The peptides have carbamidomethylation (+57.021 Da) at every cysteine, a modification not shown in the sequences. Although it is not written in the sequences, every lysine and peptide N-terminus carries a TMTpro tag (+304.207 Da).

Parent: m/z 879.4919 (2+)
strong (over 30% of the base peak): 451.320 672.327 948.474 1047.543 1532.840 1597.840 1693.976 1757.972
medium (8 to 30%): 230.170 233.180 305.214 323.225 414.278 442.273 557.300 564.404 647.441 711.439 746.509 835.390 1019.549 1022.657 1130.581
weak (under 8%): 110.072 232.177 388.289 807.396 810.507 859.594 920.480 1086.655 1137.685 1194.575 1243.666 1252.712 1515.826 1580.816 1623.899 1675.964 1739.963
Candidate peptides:
1. HDDYLVM[Oxidation]LK: almost certain, 99%
Modifications: oxidation on M7 | Precursor error: +0.8 ppm | Share of listed intensity explained: 60% | Bonds covered: 8 of 8 | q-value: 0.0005 | Protein's organism: Python bivittatus
Labelled peaks:
mz,ion
451.320,y1
1757.972,parent
948.474,b5
1047.543,b6
672.327,b3
647.441,y3-CH4SO
564.404,y2
835.390,b4
442.273,b1
557.300,b2
305.214,cleaved tag
1019.549,a6
746.509,y4-CH4SO
1130.581,b7-CH4SO
1022.657,y6-CH4SO
414.278,a1
711.439,y3
920.480,a5
859.594,y5-CH4SO
807.396,a4
1252.712,y8-CH4SO
1137.685,y7-CH4SO
110.072,H immonium
1243.666,b8-CH4SO
810.507,y4
1194.575,b7
1086.655,y6

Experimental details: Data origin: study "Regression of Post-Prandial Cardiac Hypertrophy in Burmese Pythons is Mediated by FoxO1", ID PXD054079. Sampled organism(s): Python bivittatus. Sample conditions: material: heart ventricle tissue; mixed: pooled feeding timepoints (TMT multiplex). The protease here was trypsin. The measurements were made on Q Exactive HF-X. Fragment peaks have been charge-reduced to 1+ wherever their charge could be determined.